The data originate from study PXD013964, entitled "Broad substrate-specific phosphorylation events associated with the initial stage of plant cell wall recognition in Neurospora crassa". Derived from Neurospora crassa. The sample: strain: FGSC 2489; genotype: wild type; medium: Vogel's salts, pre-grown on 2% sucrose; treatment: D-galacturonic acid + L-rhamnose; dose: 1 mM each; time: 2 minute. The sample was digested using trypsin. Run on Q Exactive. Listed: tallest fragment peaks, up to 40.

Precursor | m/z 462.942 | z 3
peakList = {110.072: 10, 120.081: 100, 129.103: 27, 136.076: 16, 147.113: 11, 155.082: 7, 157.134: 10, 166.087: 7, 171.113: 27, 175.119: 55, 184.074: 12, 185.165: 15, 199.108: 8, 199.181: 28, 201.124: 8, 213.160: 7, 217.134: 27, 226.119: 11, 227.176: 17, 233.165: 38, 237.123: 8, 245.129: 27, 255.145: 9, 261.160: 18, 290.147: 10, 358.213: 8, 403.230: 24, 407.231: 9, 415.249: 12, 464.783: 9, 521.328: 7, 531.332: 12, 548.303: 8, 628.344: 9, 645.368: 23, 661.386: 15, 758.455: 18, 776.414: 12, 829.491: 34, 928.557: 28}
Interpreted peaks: 175.12 (y1 +R), 290.15 (y2 +D), 403.23 (y3 +I), 531.33 (y4 +K), 645.37 (y5 +N), 758.46 (y6 +L), 829.49 (y7 +A), 415.25 (y7++), 928.56 (y8 +V), 464.78 (y8++), 521.33 (y9++ +I), 199.11 (b2 +TP), 628.34 (y5-NH3), 171.11 (a2), 185.17 (internal IV-CO), 213.16 (internal IV), 217.13 (internal PF-CO), 233.17 (internal FI-CO), 245.13 (internal PF), 261.16 (internal FI), 358.21 (internal PFI), 120.08 (immonium F)
Best match: TPFIVALNKIDR
Estimated confidence: 99%
Modified residues: none
Matched intensity: 70%
Bond coverage: 10 of 11
Organism: Neurospora crassa
Order not shown by the fragments: T1-P2